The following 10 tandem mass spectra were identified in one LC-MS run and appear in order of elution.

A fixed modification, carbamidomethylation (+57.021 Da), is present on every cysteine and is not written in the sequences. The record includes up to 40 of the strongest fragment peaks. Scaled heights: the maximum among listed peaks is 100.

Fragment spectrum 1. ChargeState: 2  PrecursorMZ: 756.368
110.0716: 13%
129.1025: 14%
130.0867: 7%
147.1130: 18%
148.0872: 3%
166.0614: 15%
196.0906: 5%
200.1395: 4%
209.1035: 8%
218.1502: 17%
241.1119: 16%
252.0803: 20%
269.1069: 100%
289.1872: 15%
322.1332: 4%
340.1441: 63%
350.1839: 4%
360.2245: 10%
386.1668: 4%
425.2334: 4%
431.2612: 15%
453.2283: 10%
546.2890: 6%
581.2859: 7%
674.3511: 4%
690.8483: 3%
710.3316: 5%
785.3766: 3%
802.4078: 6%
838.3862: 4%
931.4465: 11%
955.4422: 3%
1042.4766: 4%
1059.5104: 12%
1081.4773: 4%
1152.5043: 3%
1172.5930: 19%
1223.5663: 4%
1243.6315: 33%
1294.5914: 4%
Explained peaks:
m/z 147.11: y(1)
m/z 218.15: y(2)
m/z 289.19: y(3)
m/z 360.22: y(4)
m/z 431.26: y(5)
m/z 546.29: y(6)
m/z 674.35: y(7)
m/z 802.41: y(8)
m/z 931.45: y(9)
m/z 1059.51: y(10)
m/z 1172.59: y(11)
m/z 1243.63: y(12)
m/z 690.85: y(13)^2
m/z 269.11: b(2)
m/z 340.14: b(3)
m/z 453.23: b(4)
m/z 581.29: b(5)
m/z 710.33: b(6)
m/z 838.39: b(7)
m/z 1081.48: b(9)
m/z 1152.50: b(10)
m/z 1294.59: b(12)
m/z 129.10: y(1)-18
m/z 130.09: y(1)-17
m/z 200.14: y(2)-18
m/z 785.38: y(8)-17
m/z 1042.48: y(10)-17
m/z 322.13: b(3)-18
m/z 241.11: a(2)
m/z 425.23: a(4)
m/z 209.10: int(HA)
m/z 386.17: int(QEQ)
m/z 110.07: immonium H
Plausible peptides: {"MHALQEQQDAAAAK": "99%"}
Elemental formula: C62H102N20O22S
Stretches of unproven order: none

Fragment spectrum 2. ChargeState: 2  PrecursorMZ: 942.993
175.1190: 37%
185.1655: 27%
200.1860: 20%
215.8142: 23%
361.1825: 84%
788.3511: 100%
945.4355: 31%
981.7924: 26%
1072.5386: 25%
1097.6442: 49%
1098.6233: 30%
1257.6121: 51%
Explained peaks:
m/z 175.12: y(1)
m/z 361.18: y(3)
m/z 788.35: y(7)
m/z 1072.54: y(10)
m/z 1257.61: y(12)
m/z 185.17: a(2)
Plausible peptides: {"LVNSLTGQKGVPQSDGER": "90%"}
Elemental formula: C78H133N25O29
Stretches of unproven order: L1-T6, G7-Q8, K9-V11, P12-D15, G16-E17

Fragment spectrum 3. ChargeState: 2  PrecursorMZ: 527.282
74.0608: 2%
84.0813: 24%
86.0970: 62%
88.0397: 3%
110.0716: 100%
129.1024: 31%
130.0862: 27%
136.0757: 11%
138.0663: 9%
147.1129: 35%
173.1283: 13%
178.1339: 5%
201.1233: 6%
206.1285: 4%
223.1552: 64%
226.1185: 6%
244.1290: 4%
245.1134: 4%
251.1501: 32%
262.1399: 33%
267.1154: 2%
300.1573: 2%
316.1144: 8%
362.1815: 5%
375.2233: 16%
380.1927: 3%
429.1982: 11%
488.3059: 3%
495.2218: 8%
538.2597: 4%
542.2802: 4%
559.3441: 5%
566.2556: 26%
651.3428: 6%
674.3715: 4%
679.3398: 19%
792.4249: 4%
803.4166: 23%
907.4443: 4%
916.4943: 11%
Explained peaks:
m/z 147.11: y(1)
m/z 262.14: y(2)
m/z 375.22: y(3)
m/z 488.31: y(4)
m/z 559.34: y(5)
m/z 674.37: y(6)
m/z 803.42: y(7)
m/z 916.49: y(8)
m/z 251.15: b(2)
m/z 380.19: b(3)
m/z 495.22: b(4)
m/z 566.26: b(5)
m/z 679.34: b(6)
m/z 792.42: b(7)
m/z 907.44: b(8)
m/z 129.10: y(1)-18
m/z 130.09: y(1)-17
m/z 244.13: y(2)-18
m/z 245.11: y(2)-17
m/z 362.18: b(3)-18
m/z 223.16: a(2)
m/z 538.26: a(5)
m/z 651.34: a(6)
m/z 300.16: int(DAI)
m/z 316.11: int(EDA)
m/z 429.20: int(IEDA)
m/z 84.08: immonium K-17
m/z 86.10: immonium L/I
m/z 88.04: immonium D
m/z 110.07: immonium H
Plausible peptides: {"HIEDAILDK": "99%"}
Elemental formula: C46H76N12O16
Stretches of unproven order: none

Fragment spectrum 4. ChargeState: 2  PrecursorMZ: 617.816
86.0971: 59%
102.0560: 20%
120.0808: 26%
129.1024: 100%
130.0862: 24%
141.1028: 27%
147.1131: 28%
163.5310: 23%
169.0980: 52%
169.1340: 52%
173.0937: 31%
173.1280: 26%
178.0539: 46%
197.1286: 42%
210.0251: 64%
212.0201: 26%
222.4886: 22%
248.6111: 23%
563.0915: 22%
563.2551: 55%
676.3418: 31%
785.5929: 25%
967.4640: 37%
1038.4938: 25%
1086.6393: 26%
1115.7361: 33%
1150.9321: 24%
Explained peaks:
m/z 147.11: y(1)
m/z 563.26: y(5)
m/z 676.34: y(6)
m/z 967.46: y(9)
m/z 1038.49: y(10)
m/z 197.13: b(2)
m/z 129.10: y(1)-18
m/z 130.09: y(1)-17
m/z 169.13: a(2)
m/z 86.10: immonium L/I
m/z 120.08: immonium F
Plausible peptides: {"VPASGFIAANCK": "90%"}
Elemental formula: C54H87N15O16S
Stretches of unproven order: V1-P2, S4-F6, A8-C11

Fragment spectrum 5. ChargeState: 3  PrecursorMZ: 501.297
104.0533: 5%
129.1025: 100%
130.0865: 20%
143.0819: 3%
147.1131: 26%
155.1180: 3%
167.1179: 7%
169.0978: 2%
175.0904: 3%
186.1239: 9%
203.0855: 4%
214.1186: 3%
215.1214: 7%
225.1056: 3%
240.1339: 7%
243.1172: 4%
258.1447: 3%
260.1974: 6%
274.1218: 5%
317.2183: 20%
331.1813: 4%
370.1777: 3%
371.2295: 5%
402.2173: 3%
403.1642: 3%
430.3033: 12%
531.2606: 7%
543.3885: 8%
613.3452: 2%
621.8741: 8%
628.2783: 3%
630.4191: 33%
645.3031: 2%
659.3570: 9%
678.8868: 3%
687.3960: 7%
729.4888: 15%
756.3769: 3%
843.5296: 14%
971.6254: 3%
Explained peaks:
m/z 147.11: y(1)
m/z 260.20: y(2)
m/z 317.22: y(3)
m/z 430.30: y(4)
m/z 543.39: y(5)
m/z 630.42: y(6)
m/z 729.49: y(7)
m/z 843.53: y(8)
m/z 971.63: y(9)
m/z 621.87: y(12)^2
m/z 687.40: y(13)^2
m/z 331.18: b(3)
m/z 402.22: b(4)
m/z 531.26: b(5)
m/z 659.36: b(6)
m/z 129.10: y(1)-18
m/z 130.09: y(1)-17
m/z 678.89: y(13)-17^2
m/z 243.12: b(2)-17
m/z 756.38: b(7)-17
m/z 143.08: int(AA)
m/z 175.09: int(MA-28)
m/z 186.12: int(NV-28)
m/z 203.09: int(MA)
m/z 214.12: int(NV)
m/z 240.13: int(EK-18)
m/z 258.14: int(EK)
m/z 274.12: int(MAA)
m/z 371.23: int(SLIG)
m/z 403.16: int(MAAE)
m/z 104.05: immonium M
Plausible peptides: {"KMAAEKNVSLIGIK": "99%"}
Elemental formula: C66H120N18O19S
Stretches of unproven order: none

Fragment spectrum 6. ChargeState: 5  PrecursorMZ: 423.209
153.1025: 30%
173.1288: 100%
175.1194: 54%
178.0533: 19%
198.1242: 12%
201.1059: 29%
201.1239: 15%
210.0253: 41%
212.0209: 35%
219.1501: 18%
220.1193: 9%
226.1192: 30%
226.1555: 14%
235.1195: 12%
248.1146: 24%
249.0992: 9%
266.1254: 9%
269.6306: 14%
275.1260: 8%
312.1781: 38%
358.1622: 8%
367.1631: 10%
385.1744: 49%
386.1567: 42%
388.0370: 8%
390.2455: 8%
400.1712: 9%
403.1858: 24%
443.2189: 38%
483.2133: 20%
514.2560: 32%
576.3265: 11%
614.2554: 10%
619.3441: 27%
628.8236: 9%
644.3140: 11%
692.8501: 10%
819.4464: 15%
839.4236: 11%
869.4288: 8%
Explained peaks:
m/z 175.12: y(1)
m/z 312.18: y(2)
m/z 443.22: y(3)
m/z 514.26: y(4)
m/z 839.42: y(7)
m/z 628.82: y(10)^2
m/z 692.85: y(11)^2
m/z 266.13: b(2)
m/z 403.19: b(3)
m/z 248.11: b(2)-18
m/z 249.10: b(2)-17
m/z 385.17: b(3)-18
m/z 386.16: b(3)-17
m/z 483.21: b(4)-17
m/z 614.26: b(5)-17
m/z 198.12: int(PQ-28)
m/z 226.12: int(PQ)
m/z 235.12: int(HP)
m/z 275.13: int(HH)
Plausible peptides: {"QHHPMPQFNRPEVAMHR": "99%"}
Elemental formula: C91H138N32O23S2
Stretches of unproven order: Q1-H2, P4-P6, F8-R10, P11-V13

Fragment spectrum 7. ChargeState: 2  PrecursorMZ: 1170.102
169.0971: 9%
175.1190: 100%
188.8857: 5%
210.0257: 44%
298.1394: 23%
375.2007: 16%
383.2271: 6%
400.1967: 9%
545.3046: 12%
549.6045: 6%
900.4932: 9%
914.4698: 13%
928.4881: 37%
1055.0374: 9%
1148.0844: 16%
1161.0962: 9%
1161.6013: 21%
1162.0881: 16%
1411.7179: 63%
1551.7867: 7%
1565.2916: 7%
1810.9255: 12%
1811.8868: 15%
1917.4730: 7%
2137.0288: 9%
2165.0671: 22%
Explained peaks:
m/z 175.12: y(1)
m/z 375.20: y(3)
m/z 545.30: y(5)
m/z 1411.72: y(12)
m/z 914.47: y(15)^2
m/z 383.23: b(4)
m/z 928.49: b(8)
m/z 2165.07: b(19)
m/z 900.49: a(8)
m/z 1161.10: parent-18^2
m/z 169.10: int(PA)
m/z 298.14: int(PAE)
m/z 1161.60: parent-18^2 13C
Plausible peptides: {"LTPAEPYRPPHQYLMGLAER": "90%"}
Elemental formula: C106H163N29O29S
Stretches of unproven order: L1-A4, P6-R8, P9-M15, G16-L17, A18-E19

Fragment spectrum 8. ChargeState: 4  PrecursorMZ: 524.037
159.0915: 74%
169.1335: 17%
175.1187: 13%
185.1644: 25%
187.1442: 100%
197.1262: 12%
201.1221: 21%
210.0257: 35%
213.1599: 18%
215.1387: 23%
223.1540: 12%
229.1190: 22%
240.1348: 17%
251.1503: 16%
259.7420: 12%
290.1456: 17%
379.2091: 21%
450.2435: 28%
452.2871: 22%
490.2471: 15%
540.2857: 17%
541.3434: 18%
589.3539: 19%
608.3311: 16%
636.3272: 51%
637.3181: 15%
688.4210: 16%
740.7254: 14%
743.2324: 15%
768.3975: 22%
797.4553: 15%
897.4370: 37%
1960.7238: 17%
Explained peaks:
m/z 175.12: y(1)
m/z 290.15: y(2)
m/z 540.29: y(4)
m/z 768.40: y(6)
m/z 897.44: y(7)
m/z 490.25: y(8)-17^2
m/z 240.13: b(2)-18
m/z 452.29: b(4)-18
Plausible peptides: {"EKLVLDGTQLVELDHIDR": "90%"}
Elemental formula: C91H153N25O31
Stretches of unproven order: E1-V11, L13-D14, H15-I16

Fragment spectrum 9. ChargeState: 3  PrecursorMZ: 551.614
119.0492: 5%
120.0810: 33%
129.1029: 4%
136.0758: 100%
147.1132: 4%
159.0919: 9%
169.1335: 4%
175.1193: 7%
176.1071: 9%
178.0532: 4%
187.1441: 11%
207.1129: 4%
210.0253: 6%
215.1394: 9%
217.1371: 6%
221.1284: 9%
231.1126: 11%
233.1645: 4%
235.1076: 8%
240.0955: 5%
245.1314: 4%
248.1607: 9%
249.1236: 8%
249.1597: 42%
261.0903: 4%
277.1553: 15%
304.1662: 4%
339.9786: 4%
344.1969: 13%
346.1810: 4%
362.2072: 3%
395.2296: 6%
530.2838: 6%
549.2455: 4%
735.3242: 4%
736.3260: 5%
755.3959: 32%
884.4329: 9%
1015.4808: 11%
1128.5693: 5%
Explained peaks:
m/z 175.12: y(1)
m/z 530.28: y(4)
m/z 755.40: y(6)
m/z 884.43: y(7)
m/z 1015.48: y(8)
m/z 1128.57: y(9)
m/z 277.16: b(2)
m/z 249.16: a(2)
m/z 187.14: int(TL-28)
m/z 215.14: int(TL)
m/z 217.14: int(LM-28)
m/z 221.13: int(FT-28)
m/z 231.11: int(FT-18)
m/z 245.13: int(LM)
m/z 249.12: int(FT)
m/z 261.09: int(ME)
m/z 344.20: int(LFT-18)
m/z 346.18: int(TLM)
m/z 362.21: int(LFT)
m/z 120.08: immonium F
m/z 136.08: immonium Y
Plausible peptides: {"YLFTLMEPQHAFR": "99%"}
Elemental formula: C78H113N19O19S
Stretches of unproven order: Y1-L2, F3-T4, P8-Q9, H10-F12

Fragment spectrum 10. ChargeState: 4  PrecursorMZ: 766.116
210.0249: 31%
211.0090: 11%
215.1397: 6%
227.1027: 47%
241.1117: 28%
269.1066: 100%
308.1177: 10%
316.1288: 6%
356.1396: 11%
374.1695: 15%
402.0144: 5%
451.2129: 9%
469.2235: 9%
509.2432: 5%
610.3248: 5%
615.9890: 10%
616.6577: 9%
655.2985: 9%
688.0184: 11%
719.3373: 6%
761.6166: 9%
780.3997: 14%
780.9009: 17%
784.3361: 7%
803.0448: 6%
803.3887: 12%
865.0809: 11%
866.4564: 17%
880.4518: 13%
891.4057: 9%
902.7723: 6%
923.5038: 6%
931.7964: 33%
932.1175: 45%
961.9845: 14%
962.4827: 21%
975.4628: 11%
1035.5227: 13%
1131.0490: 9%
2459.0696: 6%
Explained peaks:
m/z 866.46: y(7)
m/z 615.99: y(15)^3
m/z 688.02: y(17)^3
m/z 803.04: y(20)^3
m/z 865.08: y(21)^3
m/z 902.77: y(22)^3
m/z 931.80: y(23)^3
m/z 975.46: y(24)^3
m/z 269.11: b(2)
m/z 356.14: b(3)
m/z 469.22: b(4)
m/z 655.30: b(5)
m/z 784.34: b(6)
m/z 1131.05: y(19)-17^2
m/z 451.21: b(4)-18
m/z 241.11: a(2)
m/z 761.62: parent-18^4
m/z 316.13: int(WE)
m/z 374.17: int(ASTN)
Plausible peptides: {"HMSLWETDTDASTNRFFRPYVFGQR": "90%"}
Elemental formula: C137H197N39O40S
Stretches of unproven order: T7-D8, T9-D10, A11-R18, P19-R25

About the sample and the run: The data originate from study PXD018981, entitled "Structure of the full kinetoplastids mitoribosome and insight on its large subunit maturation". Organisms in this study: Leishmania tarentolae and Trypanosoma cruzi cruzi. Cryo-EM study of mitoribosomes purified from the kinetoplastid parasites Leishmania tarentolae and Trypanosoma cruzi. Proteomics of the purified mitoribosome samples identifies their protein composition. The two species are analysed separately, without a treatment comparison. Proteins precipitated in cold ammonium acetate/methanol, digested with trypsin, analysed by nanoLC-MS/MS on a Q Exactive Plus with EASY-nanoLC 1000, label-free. The protein sample was treated with trypsin for digestion.